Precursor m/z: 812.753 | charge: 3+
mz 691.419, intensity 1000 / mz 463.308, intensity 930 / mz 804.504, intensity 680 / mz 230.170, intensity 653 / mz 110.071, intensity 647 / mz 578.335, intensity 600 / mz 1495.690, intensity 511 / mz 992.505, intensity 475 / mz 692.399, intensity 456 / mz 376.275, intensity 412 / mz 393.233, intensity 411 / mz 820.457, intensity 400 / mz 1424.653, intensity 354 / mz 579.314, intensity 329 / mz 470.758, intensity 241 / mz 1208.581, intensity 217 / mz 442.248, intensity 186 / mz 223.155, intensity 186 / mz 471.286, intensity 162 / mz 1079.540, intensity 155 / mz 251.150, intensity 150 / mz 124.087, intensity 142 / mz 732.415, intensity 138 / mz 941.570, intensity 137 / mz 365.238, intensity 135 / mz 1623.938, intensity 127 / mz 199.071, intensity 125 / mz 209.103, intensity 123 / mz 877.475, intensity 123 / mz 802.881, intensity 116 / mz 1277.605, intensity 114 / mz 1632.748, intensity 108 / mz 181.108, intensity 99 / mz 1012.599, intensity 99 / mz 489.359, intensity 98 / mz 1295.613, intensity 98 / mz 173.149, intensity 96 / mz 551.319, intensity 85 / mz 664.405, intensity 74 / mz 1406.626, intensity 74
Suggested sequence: (+229.16)-YWIQGDSESEAHLLDSK(+229.16)
Match confidence: firm, 99%
Chemical formula: C103[13C]8H168N24[15N]2O35; Theoretical neutral mass: 2435.2374 Da; Cleavages seen: 16 of 16; Neutral mass: 2435.237 Da; Stretches of unproven order: none
Annotated peaks:
mz 691.419, intensity 1000, annotation y4 / mz 463.308, intensity 930, annotation y2 / mz 804.504, intensity 680, annotation y5 / mz 230.170, intensity 653, annotation cleaved tag / mz 110.071, intensity 647, annotation immonium H / mz 578.335, intensity 600, annotation y3 / mz 1495.690, intensity 511, annotation b11 / mz 992.505, intensity 475, annotation b6 / mz 692.399, intensity 456, annotation b3 / mz 376.275, intensity 412, annotation y1 / mz 393.233, intensity 411, annotation b1 / mz 820.457, intensity 400, annotation b4 / mz 1424.653, intensity 354, annotation b10 / mz 579.314, intensity 329, annotation b2 / mz 470.758, intensity 241, annotation unassigned / mz 1208.581, intensity 217, annotation b8 / mz 442.248, intensity 186, annotation unassigned / mz 223.155, intensity 186, annotation y2-H2O++ / mz 471.286, intensity 162, annotation y6++ / mz 1079.540, intensity 155, annotation b7 / mz 251.150, intensity 150, annotation int HL / mz 124.087, intensity 142, annotation unassigned / mz 732.415, intensity 138, annotation unassigned / mz 941.570, intensity 137, annotation y6 / mz 365.238, intensity 135, annotation a1 / mz 1623.938, intensity 127, annotation unassigned / mz 199.071, intensity 125, annotation unassigned / mz 209.103, intensity 123, annotation int AH / mz 877.475, intensity 123, annotation b5 / mz 802.881, intensity 116, annotation unassigned / mz 1277.605, intensity 114, annotation b9-H2O / mz 1632.748, intensity 108, annotation b12 / mz 181.108, intensity 99, annotation int AH-CO / mz 1012.599, intensity 99, annotation y7 / mz 489.359, intensity 98, annotation unassigned / mz 1295.613, intensity 98, annotation b9 / mz 173.149, intensity 96, annotation unassigned / mz 551.319, intensity 85, annotation a2 / mz 664.405, intensity 74, annotation a3 / mz 1406.626, intensity 74, annotation unassigned

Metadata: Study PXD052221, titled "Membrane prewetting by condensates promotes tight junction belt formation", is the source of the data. The material is from Canis lupus familiaris. Sample conditions: strain: MDCK-II. Enzyme: trypsin. Spectrometer: Orbitrap Fusion Lumos.